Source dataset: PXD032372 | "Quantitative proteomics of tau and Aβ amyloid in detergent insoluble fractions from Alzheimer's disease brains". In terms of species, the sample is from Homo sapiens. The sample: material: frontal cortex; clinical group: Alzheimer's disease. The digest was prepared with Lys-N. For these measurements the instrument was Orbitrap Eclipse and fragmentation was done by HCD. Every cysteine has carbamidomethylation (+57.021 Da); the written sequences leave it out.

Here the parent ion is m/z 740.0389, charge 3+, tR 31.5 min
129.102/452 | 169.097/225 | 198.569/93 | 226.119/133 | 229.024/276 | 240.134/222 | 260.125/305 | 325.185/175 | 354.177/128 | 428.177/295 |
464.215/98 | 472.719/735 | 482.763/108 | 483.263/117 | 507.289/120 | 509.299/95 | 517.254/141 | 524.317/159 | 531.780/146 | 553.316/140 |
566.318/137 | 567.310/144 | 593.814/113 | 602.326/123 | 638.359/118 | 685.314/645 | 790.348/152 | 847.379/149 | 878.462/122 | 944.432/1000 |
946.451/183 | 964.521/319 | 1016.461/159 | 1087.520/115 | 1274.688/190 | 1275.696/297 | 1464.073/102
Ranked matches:
* KAPVQPQQSPAAAPGGTDEKPSG [0.90]
PTMs: none
Theoretical neutral mass: 2217.1026 Da
Precursor mass error: -3.5 ppm
Protein match: 26S proteasome non-ATPase regulatory subunit 2 (PSMD2, Q13200)
Residues: 8-30
Species: Homo sapiens
Measured neutral mass: 2217.095 Da
Annotated peaks: 169.097 -> AP internal | 226.119 -> QP internal | 240.134 -> PAA internal | 260.125 -> y3 | 325.185 -> PVQ internal | 354.177 -> QPQ internal | 428.177 -> PGGTD internal | 472.719 -> y10^2+ | 482.763 -> b9^2+ | 483.263 -> b9^2+ 13C | 507.289 -> b5-NH3 | 517.254 -> y5 | 524.317 -> b5 | 593.814 -> b12-NH3^2+ | 602.326 -> b12^2+ | 790.348 -> y8 | 847.379 -> y9 | 944.432 -> y10 | 964.521 -> b9 | 1274.688 -> b13 | 1275.696 -> b13 13C